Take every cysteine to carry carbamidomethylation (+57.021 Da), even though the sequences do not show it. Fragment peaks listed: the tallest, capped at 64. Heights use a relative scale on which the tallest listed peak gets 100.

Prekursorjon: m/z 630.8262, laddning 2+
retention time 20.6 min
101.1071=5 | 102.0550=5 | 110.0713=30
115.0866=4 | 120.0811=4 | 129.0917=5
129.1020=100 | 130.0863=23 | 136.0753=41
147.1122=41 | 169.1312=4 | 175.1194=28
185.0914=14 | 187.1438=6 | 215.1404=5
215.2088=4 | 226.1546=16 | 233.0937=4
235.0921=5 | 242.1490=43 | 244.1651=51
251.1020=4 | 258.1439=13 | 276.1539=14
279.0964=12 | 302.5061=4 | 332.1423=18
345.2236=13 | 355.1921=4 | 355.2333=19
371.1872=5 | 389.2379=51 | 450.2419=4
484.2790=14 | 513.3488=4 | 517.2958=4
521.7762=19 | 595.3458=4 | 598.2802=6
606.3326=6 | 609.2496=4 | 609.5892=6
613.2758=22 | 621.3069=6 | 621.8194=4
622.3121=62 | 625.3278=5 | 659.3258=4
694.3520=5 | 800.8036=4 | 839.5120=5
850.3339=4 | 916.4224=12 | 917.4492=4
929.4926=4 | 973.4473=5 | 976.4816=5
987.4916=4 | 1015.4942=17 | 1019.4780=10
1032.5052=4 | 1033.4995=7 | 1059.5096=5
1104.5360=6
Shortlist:
#1 RAGPNYQEGLR (confident)
Modified residues: none
Error: +0.6 ppm
Matched intensity: 24%
Bond coverage: 7 of 10
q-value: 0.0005
Source protein: ATP-citrate synthase (100119651, A0A7M7H182)
Location: 379-389
Organism: Nasonia vitripennis
Marked peaks:
622.3121,p-NH3 2+
136.0753,imm. Y
175.1194,y1
1015.4942,y9-H2O
345.2236,y3
916.4224,b8
1033.4995,y9
1104.5360,y10
102.0550,imm. E
973.4473,b9
976.4816,y8
659.3258,b6
621.8194,p-H2O 2+

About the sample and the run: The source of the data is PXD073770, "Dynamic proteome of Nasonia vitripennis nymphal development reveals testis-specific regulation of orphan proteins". The sample material stems from Nasonia vitripennis. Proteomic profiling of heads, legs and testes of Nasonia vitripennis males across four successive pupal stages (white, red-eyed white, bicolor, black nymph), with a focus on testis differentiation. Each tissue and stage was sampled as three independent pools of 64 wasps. Protease: trypsin. The instrument used was Q Exactive HF.